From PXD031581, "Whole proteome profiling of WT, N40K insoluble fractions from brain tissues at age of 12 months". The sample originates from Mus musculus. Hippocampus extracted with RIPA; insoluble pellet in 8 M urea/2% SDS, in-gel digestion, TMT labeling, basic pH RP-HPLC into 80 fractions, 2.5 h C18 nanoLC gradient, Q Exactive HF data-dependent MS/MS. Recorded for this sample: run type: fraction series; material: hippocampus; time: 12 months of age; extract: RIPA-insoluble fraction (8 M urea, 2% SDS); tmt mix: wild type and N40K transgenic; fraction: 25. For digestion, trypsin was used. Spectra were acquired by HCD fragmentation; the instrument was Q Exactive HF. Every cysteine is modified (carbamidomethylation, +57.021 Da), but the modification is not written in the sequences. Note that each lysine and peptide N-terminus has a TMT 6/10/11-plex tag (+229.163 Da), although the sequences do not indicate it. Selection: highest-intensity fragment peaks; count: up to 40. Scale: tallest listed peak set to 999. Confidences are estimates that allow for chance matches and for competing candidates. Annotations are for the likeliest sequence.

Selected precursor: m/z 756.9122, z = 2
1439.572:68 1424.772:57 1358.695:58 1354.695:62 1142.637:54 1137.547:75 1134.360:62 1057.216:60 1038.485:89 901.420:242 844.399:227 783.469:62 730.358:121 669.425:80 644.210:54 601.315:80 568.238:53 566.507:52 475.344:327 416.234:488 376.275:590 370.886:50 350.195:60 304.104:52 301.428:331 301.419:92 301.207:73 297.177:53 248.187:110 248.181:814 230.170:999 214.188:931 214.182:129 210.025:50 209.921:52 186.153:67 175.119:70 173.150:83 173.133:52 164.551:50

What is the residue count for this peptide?
Peptide length = 10 residues.

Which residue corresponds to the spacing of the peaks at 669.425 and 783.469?
The residue mass of asparagine (N) is 114.043, which matches the gap of 114.044.

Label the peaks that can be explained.
376.275 is y1+, 475.344 is y2+, 669.425 is y4+, 783.469 is y5+, 301.207 is b1+, 416.234 is b2+, 601.315 is b4+, 730.358 is b5+, 844.399 is b6+, 901.420 is b7+, 1038.485 is b8+, 1137.547 is b9+, 230.170 is tag ion

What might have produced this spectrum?
AN[+0.9840]GQENGHVK
Chance of being right: 99%